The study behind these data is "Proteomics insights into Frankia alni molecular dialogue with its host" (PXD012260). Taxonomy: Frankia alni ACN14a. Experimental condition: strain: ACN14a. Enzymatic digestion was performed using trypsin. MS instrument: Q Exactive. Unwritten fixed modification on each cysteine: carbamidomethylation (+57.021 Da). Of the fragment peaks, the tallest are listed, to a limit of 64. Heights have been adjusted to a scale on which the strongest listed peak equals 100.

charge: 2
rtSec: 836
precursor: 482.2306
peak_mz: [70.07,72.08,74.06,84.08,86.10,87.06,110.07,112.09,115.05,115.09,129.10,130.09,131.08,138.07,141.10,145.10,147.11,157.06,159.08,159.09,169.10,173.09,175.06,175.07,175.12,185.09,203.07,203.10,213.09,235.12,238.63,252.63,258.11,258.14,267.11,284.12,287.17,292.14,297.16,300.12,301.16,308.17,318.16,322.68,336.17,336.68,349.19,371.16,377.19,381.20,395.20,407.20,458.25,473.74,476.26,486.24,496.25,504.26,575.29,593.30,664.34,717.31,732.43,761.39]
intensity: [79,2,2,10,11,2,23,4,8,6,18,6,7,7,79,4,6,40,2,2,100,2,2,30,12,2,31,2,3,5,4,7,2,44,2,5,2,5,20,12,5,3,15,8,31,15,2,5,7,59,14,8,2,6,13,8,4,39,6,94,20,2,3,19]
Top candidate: SDPAPTHPAA [99%]
Chemical formula: C41H62N12O15; Calculated monoisotopic mass: 962.4458 Da; Precursor error: +0.9 ppm; Explained intensity: 76%; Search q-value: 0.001; Source protein: NADH-quinone oxidoreductase chain M (NADH dehydrogenase I, chain M) (NDH-1, chain M) (nuoM, Q0RRV6); Protein positions: 579-588; Measured neutral mass: 962.447 Da; Specificity: one end was not made by the enzyme; Residues whose order the peaks leave open: S1-D2, P8-A10
Ions assigned: P immonium (70.07), T immonium (74.06), H immonium (110.07), int. PA-CO (141.10), int. PA (169.10), a(2) (175.07), int. DP-CO (185.09), b(2) (203.07), int. DP (213.09), int. HP (235.12), y(3) (258.14), int. DPA (284.12), y(6)++ (297.16), b(3) (300.12), int. PTH-H2O (318.16), int. PTH (336.17), b(4) (371.16), y(4)-H2O (377.19), y(8)++ (381.20), y(4) (395.20), int. APTH (407.20), y(5) (496.25), int. PAPTH (504.26), y(6)-H2O (575.29), y(6) (593.30), y(7) (664.34), y(8) (761.39)